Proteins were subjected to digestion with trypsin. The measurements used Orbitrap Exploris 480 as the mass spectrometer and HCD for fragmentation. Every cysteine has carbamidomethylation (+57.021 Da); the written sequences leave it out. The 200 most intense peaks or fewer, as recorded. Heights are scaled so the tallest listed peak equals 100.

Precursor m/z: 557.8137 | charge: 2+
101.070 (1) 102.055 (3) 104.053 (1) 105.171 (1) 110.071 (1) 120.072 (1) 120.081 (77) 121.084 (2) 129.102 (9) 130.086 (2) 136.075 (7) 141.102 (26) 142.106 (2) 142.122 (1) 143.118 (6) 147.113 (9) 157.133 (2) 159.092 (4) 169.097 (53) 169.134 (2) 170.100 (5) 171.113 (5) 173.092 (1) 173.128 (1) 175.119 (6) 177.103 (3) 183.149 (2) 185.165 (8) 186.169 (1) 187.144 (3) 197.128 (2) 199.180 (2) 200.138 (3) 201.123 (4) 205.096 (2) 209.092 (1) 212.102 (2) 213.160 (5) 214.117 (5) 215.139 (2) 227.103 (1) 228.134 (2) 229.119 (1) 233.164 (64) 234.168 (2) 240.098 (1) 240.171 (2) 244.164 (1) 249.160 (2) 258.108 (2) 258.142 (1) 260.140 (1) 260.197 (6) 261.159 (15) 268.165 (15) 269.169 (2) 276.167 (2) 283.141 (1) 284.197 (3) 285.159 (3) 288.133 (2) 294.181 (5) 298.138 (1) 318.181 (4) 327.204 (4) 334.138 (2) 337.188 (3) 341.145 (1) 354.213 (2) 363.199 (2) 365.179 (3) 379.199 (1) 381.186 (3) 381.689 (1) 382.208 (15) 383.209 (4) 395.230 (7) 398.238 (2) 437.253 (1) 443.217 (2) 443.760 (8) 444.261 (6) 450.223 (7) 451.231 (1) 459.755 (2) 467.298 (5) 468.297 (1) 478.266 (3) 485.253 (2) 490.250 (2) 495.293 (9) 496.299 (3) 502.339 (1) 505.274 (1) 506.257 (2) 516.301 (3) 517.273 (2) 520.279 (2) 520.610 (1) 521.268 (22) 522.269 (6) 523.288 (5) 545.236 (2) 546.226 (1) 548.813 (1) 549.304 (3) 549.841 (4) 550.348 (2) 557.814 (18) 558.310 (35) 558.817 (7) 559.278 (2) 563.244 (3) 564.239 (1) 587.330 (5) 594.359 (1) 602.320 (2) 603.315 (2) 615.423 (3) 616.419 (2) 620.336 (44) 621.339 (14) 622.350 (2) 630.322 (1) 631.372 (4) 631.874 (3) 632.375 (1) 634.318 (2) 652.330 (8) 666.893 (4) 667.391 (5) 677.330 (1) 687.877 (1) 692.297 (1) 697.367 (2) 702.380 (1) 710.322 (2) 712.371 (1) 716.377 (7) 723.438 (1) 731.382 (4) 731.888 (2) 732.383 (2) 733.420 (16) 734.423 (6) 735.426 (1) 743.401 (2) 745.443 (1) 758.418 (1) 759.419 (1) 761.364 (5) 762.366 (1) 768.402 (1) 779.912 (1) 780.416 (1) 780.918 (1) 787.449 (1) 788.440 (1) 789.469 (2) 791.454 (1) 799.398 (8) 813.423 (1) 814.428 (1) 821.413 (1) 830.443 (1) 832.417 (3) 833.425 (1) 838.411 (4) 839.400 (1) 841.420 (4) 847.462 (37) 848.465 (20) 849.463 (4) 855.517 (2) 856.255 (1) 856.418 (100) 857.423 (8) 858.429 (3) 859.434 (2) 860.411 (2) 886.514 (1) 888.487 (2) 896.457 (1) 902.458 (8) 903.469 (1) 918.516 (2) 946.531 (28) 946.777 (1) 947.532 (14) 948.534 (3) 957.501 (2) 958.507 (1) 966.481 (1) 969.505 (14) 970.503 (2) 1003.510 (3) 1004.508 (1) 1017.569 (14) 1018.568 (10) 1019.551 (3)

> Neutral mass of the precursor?
1113.613 Da, found by subtracting 1.00728 from the m/z and multiplying the difference by 2.

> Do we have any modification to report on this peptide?
Modifications to report: none.

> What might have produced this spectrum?
PAVNIVASSTR [99%]

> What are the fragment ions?
175.119 y1 +R; 276.167 y2 +T; 363.199 y3 +S; 521.268 y5 +AS; 620.336 y6 +V; 733.420 y7 +I; 847.462 y8 +N; 946.531 y9 +V; 1017.569 y10 +A; 169.097 b2 +PA; 268.165 b3 +V; 382.208 b4 +N; 495.293 b5 +I; 594.359 b6 +V; 602.320 y6-H2O; 603.315 y6-NH3; 830.443 y8-NH3; 365.179 b4-NH3; 478.266 b5-NH3; 141.102 a2; 240.171 a3; 354.213 a4; 467.298 a5; 548.813 precursor-H2O++; 549.304 precursor-NH3++; 557.814 precursor++; 284.197 internal IVA; 327.204 internal VNI; 398.238 internal AVNI; 142.106 a2 13C; 170.100 b2 13C; 269.169 b3 13C; 383.209 b4 13C; 468.297 a5 13C; 496.299 b5 13C; 522.269 y5 13C; 621.339 y6 13C; 734.423 y7 13C; 735.426 y7 13C2; 848.465 y8 13C; 849.463 y8 13C2; 947.532 y9 13C; 948.534 y9 13C2; 1018.568 y10 13C

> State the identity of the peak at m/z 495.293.
m/z 495.293 is labelled b5, which refers to the first 5 residues (PAVNI), charge 1+.

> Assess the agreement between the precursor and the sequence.
The calculated value is m/z 557.8144, and the resulting error is -1.2 ppm.

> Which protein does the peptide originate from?
Transcription termination factor Rho (rho, A0A412YG08, Bacteroides intestinalis), residues 627 to 637.